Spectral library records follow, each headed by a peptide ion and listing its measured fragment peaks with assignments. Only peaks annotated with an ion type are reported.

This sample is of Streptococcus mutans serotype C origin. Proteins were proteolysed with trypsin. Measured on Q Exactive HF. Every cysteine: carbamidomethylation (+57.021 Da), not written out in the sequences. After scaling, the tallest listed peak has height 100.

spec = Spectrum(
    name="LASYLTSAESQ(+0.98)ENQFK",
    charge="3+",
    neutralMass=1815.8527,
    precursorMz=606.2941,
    masses=np.array([129.102,130.087,131.082,136.076,147.113,157.134,159.077,173.093,185.129,189.087,197.128,199.072,201.087,215.139,217.082,223.107,243.109,251.102,254.151,272.162,276.170,294.180,364.184,405.215,407.229,417.214,422.244,435.225,536.281,665.323,776.353,794.371,881.397,992.432,993.429,1010.438,1168.492]),
    heights=np.array([67,27,12,63,39,91,13,12,61,14,13,25,14,13,13,55,10,41,24,11,11,41,12,13,12,23,8,14,37,64,11,26,100,12,14,39,10]),
    ion=["y1-H2O","y1-NH3","internal AS-CO","Imm-Y","y1","a2","internal AS","internal AE-CO","b2","internal TS","internal LT-H2O","internal ES-H2O","internal AE","internal LT","internal ES","internal SY-CO","internal NQ","internal SY","b3-H2O","b3","y2-H2O","y2","internal SYL","y3-NH3","a4","b4-H2O","y3","b4","y4","y5","y6-H2O","y6","y7","y8-H2O","y8-NH3","y8","y10"]
)
Est. probability: 99%